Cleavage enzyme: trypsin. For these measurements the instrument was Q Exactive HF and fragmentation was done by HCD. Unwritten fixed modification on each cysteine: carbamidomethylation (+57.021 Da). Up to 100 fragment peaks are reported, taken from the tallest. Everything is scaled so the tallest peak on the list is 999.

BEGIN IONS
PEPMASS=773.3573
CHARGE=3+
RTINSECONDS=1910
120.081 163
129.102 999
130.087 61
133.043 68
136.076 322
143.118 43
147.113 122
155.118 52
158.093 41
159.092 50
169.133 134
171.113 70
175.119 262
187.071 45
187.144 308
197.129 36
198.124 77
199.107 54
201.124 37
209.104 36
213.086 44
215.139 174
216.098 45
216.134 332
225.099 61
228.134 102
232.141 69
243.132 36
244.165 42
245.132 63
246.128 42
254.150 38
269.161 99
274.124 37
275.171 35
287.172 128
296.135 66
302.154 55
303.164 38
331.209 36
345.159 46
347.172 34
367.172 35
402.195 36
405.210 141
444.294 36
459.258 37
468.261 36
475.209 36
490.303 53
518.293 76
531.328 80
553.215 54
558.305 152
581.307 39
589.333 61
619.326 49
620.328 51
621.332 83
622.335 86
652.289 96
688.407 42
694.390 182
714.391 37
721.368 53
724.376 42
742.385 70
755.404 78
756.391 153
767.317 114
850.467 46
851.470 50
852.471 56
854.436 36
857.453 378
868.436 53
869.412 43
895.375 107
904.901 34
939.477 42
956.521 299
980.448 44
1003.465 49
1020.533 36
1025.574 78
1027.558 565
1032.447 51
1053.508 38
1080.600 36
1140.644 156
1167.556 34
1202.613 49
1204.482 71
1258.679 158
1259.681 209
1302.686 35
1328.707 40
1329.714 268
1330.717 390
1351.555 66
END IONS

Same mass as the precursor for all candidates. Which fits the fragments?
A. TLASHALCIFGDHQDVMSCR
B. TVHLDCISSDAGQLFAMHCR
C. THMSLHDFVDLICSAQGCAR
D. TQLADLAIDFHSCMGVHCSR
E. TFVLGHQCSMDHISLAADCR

TLASHALCIFGDHQDVMSCR (A).

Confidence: confident
Identified fragments: 187.144: a2, 175.119: y1, 694.390: b7, 215.139: b2, 120.081: imm(F), 767.317: y6, 895.375: y7, 652.289: y5, 1204.482: y10, 133.043: imm(C(cam)), 1351.555: y11, 553.215: y4, 1032.447: y8, 158.093: y1-NH3, 581.307: b6, 197.129: b2-H2O, 904.901: y15++